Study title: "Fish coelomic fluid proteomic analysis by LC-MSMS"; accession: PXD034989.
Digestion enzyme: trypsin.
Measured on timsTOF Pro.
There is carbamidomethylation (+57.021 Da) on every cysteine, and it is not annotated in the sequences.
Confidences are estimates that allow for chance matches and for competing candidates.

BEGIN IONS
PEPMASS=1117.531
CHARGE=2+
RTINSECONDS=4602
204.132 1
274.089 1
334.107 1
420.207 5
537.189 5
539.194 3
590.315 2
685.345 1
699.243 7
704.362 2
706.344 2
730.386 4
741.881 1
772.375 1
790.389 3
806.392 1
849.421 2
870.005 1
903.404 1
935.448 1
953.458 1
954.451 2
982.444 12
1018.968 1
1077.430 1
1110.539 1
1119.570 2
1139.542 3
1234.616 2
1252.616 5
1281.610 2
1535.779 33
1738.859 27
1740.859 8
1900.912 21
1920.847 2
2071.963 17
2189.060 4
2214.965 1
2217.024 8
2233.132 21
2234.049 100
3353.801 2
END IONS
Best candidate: SLISSSQSYWIGGYDAVSEGK [0.90]
PTMs: none
Calculated monoisotopic mass: 2233.0539 Da
Explained intensity: 44%
Neutral mass: 2233.047 Da
Ion assignments: y(2) 204.13, y(4) 420.21, y(6) 590.32, b(7)-H2O 685.35, b(8)-H2O 772.38, b(8) 790.39, b(9)-H2O 935.45, b(9) 953.46, y(10) 982.44, b(10) 1139.54, b(11)-H2O 1234.62, b(11) 1252.62, y(12) 1281.61, y(18) 1920.85, parent 2234.05